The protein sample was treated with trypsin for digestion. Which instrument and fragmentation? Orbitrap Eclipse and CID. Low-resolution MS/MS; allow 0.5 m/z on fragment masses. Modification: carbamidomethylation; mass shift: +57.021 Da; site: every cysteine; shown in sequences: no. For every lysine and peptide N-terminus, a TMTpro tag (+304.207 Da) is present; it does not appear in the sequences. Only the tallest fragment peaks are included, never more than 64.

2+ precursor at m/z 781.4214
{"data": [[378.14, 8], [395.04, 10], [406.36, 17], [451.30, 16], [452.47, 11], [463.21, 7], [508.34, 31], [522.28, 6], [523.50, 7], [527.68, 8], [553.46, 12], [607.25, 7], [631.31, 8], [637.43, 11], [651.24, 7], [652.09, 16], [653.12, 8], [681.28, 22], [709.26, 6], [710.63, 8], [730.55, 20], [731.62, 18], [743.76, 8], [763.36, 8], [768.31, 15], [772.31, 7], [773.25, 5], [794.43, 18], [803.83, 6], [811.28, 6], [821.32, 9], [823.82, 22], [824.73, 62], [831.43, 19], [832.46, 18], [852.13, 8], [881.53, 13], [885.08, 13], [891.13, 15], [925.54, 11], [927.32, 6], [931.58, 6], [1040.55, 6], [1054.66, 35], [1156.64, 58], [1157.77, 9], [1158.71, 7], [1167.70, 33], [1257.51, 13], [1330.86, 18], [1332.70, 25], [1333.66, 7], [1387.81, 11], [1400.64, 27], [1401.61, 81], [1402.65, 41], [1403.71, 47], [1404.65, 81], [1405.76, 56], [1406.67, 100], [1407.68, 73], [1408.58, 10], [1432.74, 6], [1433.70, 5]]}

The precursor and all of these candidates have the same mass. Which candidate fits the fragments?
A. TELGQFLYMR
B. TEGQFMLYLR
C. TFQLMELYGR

Choice C, TFQLMELYGR. b and y ions matched: 3 for A, 4 for B and 15 for C.

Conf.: almost certain, 99%
Fragment matches: 378.14 is y3-NH3 or a1, 406.36 is b1, 508.34 is y4, 553.46 is b2, 637.43 is y5, 768.31 is y6, 794.43 is b4, 881.53 is y7, 925.54 is b5, 1054.66 is b6, 1156.64 is y9, 1157.77 is y9+i, 1167.70 is b7, 1330.86 is b8, 1387.81 is b9